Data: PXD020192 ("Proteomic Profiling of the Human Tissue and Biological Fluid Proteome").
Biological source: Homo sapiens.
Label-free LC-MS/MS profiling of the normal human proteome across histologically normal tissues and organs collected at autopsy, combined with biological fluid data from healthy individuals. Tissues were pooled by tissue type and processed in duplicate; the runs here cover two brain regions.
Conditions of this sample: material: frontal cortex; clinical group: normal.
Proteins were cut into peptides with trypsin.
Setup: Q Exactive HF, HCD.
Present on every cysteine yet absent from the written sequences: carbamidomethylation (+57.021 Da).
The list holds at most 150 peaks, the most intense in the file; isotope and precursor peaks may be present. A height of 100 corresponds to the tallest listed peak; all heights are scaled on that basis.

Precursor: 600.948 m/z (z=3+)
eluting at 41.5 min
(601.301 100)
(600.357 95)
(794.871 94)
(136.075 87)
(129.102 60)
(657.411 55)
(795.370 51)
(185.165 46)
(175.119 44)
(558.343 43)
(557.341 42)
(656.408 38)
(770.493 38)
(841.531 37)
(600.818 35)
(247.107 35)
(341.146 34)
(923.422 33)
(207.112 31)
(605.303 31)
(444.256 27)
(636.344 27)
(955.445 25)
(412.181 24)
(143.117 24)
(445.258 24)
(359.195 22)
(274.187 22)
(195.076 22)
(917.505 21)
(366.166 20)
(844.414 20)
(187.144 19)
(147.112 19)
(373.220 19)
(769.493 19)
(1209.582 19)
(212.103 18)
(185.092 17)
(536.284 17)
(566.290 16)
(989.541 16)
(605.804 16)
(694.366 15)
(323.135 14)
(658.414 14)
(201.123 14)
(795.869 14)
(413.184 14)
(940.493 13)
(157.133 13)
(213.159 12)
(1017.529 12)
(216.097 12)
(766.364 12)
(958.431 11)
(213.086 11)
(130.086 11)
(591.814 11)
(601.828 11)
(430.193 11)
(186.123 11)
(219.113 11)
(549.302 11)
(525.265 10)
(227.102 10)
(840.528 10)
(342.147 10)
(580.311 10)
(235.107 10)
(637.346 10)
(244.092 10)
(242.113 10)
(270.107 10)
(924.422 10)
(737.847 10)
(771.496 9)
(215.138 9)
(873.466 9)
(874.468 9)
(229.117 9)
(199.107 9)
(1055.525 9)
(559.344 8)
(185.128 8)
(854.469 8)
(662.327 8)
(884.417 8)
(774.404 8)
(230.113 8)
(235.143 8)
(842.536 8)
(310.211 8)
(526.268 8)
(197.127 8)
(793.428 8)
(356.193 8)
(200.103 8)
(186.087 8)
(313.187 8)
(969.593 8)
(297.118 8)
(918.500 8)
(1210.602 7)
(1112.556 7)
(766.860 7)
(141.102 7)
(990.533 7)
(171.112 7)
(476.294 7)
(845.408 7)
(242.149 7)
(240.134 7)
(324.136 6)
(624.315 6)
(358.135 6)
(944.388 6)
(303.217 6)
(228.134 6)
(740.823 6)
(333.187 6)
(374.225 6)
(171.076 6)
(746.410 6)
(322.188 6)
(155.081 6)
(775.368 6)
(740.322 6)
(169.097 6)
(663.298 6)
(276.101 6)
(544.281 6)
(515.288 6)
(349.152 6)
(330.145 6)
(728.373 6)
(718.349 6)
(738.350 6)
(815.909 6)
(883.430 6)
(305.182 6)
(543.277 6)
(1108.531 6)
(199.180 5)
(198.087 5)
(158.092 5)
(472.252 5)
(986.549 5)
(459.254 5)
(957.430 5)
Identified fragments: [(136.075, "immonium Y"), (158.092, "y1-NH3"), (175.119, "y1"), (207.112, "a2"), (235.107, "b2"), (303.217, "y2"), (349.152, "b3"), (580.311, "y4"), (605.303, "y10++"), (605.804, "y10++ M+1"), (662.327, "y11++"), (694.366, "y5"), (775.368, "y13-NH3++"), (793.428, "y6"), (940.493, "y7"), (1055.525, "y8"), (1112.556, "y9"), (1209.582, "y10")]
Rank 1: YANENPGDFVNYNKR (99%)
Modifications: none
Calculated mass: 1799.8227 Da
Explained intensity: 14%
Bond coverage: 12 of 14
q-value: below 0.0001
Source protein: Inactive phospholipase C-like protein 2 (PLCL2, Q9UPR0)
Location: 656-670
Precursor neutral mass: 1799.822 Da
Looks chimeric with: ETQALVLAPTR (2+, m/z 599.84): y3 373.220, b4 430.193, y4 444.256, b5 543.277, y5 557.341, y6 656.408, y7 769.493, y8 840.528